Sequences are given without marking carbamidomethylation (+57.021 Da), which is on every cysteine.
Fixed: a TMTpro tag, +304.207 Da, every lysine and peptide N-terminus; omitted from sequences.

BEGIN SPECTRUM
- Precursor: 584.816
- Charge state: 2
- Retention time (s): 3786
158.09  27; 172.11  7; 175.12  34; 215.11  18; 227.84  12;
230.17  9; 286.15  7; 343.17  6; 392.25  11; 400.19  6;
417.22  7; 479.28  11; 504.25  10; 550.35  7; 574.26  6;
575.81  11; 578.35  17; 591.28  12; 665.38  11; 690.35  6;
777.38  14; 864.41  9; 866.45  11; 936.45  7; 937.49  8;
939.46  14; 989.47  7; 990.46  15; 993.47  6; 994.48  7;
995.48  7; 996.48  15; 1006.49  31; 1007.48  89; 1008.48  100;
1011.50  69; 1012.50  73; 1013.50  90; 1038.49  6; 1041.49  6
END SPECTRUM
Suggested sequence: SSVSSGGAGR (confidence 99%)
Modifications: only the fixed ones; Bond coverage: 8 of 9; Source protein: Kinetochore protein NDC80 homolog (NDC80, O14777); Precursor neutral mass: 1167.617 Da; Stretches of unproven order: none
Annotated peaks:
* 175.12 = y1
* 158.09 = y1-NH3
* 215.11 = y2-NH3
* 578.35 = b3
* 777.38 = y9
* 591.28 = y7
* 392.25 = b1
* 866.45 = b7
* 665.38 = b4
* 575.81 = parent-H2O^2+
* 479.28 = b2
* 504.25 = y6
* 937.49 = b8
* 417.22 = y5
* 550.35 = a3
* 286.15 = y3-NH3
* 690.35 = y8
* 574.26 = y7-NH3
* 343.17 = y4-NH3
* 400.19 = y5-NH3

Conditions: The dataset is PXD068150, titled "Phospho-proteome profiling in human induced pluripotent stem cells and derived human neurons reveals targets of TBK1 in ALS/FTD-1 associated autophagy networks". Sample: Homo sapiens. Experimental condition: method: TMTpro 18-plex, Orbitrap HCD MS2. Protein cleavage by trypsin. Precursor fragmentation: HCD.